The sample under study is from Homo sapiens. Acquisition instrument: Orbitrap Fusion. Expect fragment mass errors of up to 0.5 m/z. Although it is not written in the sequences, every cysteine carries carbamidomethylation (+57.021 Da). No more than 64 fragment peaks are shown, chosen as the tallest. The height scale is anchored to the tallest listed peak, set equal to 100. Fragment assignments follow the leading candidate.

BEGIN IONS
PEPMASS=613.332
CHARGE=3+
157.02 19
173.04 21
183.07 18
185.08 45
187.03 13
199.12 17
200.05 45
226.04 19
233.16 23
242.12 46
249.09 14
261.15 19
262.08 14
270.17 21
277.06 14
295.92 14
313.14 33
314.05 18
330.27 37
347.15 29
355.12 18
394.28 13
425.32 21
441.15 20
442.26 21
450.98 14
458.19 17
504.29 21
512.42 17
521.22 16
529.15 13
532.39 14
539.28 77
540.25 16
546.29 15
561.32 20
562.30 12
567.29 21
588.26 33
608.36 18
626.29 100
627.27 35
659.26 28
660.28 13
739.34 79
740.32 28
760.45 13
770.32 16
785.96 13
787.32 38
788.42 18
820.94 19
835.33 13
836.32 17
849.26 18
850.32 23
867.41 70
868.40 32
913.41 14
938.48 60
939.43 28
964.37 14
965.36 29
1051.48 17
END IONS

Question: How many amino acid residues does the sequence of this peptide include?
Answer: It has 16 residues.

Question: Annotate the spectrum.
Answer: 626.29 = y5, 739.34 = y6, 539.28 = y4, 867.41 = y7, 938.48 = y8, 242.12 = b2, 185.08 = y1, 787.32 = b7, 330.27 = b6++, 627.27 = y5 M+1, 588.26 = b5, 313.14 = b3, 868.40 = y7 M+1, 659.26 = b6, 939.43 = y8 M+1, 740.32 = y6 M+1, 270.17 = y4++, 442.26 = y3, 441.15 = b4, 788.42 = b7 M+1, 1051.48 = y9, 521.22 = y4-H2O, 770.32 = b7-NH3, 540.25 = y4 M+1, 450.98 = b8++, 660.28 = b6 M+1

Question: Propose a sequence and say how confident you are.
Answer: IQAQFAQLAQLSPQER(+10) - 0.99

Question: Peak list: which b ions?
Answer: b2, b3, b4, b5, b6, b7 and b8.

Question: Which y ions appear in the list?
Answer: y1, y3, y4, y5, y6, y7, y8 and y9.